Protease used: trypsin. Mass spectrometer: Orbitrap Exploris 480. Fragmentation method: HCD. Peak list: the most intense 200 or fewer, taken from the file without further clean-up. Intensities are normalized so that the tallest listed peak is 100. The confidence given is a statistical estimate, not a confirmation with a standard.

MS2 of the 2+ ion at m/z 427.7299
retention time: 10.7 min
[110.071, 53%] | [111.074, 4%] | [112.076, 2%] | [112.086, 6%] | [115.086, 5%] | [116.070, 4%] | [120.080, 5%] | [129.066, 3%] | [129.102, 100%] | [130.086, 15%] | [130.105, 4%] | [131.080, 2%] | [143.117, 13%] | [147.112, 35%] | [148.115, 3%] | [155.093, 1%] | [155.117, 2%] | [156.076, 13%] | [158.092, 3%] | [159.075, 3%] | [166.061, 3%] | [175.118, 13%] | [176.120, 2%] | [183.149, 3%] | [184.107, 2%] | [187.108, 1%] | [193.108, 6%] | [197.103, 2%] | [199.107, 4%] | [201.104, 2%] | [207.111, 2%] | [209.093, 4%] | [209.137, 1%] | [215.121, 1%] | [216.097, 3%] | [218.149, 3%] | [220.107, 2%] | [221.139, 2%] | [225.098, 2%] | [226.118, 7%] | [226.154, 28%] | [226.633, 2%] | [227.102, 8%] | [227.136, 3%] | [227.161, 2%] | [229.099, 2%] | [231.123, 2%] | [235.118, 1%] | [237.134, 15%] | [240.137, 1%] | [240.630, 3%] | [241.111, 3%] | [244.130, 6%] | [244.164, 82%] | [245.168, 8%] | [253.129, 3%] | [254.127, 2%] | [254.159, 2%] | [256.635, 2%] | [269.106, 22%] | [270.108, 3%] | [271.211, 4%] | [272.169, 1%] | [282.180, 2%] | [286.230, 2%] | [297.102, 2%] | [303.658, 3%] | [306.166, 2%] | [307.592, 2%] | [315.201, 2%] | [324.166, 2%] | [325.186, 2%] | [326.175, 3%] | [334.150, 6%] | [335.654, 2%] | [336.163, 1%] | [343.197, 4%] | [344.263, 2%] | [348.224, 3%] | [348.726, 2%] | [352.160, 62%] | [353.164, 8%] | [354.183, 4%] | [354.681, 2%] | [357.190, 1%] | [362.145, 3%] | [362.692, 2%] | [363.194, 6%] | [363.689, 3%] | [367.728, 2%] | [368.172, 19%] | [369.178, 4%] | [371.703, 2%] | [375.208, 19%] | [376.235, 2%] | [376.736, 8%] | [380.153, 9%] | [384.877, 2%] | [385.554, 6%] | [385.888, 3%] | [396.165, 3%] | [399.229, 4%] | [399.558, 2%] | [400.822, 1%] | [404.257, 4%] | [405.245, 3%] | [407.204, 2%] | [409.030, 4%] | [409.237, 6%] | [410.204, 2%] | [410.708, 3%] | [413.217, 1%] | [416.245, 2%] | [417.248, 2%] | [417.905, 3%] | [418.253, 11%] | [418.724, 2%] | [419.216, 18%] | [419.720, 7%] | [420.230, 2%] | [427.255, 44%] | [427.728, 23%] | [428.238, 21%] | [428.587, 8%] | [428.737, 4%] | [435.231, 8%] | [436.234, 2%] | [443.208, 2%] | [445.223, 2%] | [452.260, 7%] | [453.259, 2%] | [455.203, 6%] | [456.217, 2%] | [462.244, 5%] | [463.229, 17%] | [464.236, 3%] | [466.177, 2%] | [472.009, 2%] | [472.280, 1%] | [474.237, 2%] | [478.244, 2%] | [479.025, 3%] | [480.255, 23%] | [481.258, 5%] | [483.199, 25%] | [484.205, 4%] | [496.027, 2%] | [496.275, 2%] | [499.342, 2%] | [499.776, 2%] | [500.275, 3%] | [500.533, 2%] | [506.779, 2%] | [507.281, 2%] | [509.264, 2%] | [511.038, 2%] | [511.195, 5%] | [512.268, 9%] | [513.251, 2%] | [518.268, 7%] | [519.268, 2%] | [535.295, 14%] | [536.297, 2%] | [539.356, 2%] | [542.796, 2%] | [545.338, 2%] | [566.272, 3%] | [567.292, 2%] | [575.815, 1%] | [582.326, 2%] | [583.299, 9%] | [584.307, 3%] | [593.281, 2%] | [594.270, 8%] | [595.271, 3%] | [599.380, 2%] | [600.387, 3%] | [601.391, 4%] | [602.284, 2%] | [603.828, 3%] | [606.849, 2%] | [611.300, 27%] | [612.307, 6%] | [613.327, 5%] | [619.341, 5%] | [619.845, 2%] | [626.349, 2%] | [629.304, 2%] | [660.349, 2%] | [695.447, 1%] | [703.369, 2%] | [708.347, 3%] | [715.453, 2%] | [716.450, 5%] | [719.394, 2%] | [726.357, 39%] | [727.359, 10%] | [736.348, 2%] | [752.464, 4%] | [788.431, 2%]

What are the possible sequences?
KDVHMPK [0.99]

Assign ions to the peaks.
y_1 at 147.112; y_2 at 244.164; y_3 at 375.208; y_4 at 512.268; y_4++ at 256.635; y_5++ at 306.166; y_6 at 726.357; y_6++ at 363.689; b_2 at 244.130; b_3 at 343.197; b_4 at 480.255; b_4++ at 240.630; b_5 at 611.300; b_6 at 708.347; y_1-H2O at 129.102; y_1-NH3 at 130.086; y_2-H2O at 226.154; y_2-NH3 at 227.136; b_2-H2O at 226.118; b_2-NH3 at 227.102; b_3-H2O at 325.186; b_3-NH3 at 326.175; b_4-H2O at 462.244; b_4-NH3 at 463.229; b_5-H2O at 593.281; b_5-NH3 at 594.270; a_3 at 315.201; a_4 at 452.260; a_5 at 583.299; parent-H2O++ at 418.724; parent-NH3++ at 419.216; parent++ at 427.728; int(MP-CO) at 201.104; int(VH-CO) at 209.137; int(MP) at 229.099; int(VH) at 237.134; int(HM-CO) at 241.111; int(HM) at 269.106; int(DVH) at 352.160; int(VHM) at 368.172; int(DVHM) at 483.199; immonium H at 110.071; immonium H isotope at 111.074; y_1-H2O isotope at 130.105; y_1 isotope at 148.115; y_2 isotope at 245.168; int(HM) isotope at 270.108; int(DVH) isotope at 353.164; int(VHM) isotope at 369.178; parent-NH3++ isotope at 419.720; b_4-NH3 isotope at 464.236; b_4 isotope at 481.258; int(DVHM) isotope at 484.205; a_5 isotope at 584.307; b_5-NH3 isotope at 595.271; b_5 isotope at 612.307; y_6 isotope at 727.359

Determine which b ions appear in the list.
b2, b3, b4, b5 and b6.

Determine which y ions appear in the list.
y1, y2, y3, y4, y5 and y6.

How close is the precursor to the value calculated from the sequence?
Calculated m/z 427.7313 implies an error of -3.2 ppm.

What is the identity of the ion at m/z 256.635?
Assignment for m/z 256.635: y_4++, i.e. the last 4 residues (HMPK), charge 2+.